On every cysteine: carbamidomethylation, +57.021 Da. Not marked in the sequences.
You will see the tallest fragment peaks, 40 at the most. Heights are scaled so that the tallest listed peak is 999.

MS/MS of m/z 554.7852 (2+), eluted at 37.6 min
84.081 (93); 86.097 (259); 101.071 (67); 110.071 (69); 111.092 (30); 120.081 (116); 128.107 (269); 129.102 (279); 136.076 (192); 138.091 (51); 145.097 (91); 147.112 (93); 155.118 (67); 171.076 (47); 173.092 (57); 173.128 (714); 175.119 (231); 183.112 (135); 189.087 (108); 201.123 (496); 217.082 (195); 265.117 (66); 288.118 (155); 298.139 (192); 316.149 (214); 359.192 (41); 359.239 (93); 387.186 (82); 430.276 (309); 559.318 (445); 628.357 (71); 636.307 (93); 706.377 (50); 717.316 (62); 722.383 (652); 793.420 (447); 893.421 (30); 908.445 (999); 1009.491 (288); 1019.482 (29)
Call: VTDAYEAAIR - 0.99
PTMs: none | Chemical formula: C48H77N13O17 | Precursor mass error: -0.2 ppm | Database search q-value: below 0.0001 | Source protein: Apolipophorins (100120378, A0A7M7G5E8) | Residues: 3191-3200 | Neutral mass: 1107.556 Da
Fragment assignments:
86.097  immonium L/I
136.076  immonium Y
173.128  a2
175.119  y1
183.112  b2-H2O
189.087  internal TD-CO
201.123  b2
217.082  internal TD
288.118  internal TDA
298.139  b3-H2O
316.149  b3
359.192  a4
359.239  y3
387.186  b4
430.276  y4
559.318  y5
722.383  y6
793.420  y7
908.445  y8
1009.491  y9

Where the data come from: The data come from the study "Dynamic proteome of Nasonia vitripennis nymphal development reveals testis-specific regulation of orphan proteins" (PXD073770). The sample was obtained from Nasonia vitripennis. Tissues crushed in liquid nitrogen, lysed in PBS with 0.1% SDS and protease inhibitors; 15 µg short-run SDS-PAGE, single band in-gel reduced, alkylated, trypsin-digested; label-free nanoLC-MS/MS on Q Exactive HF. The protease used was trypsin. MS used: Q Exactive HF.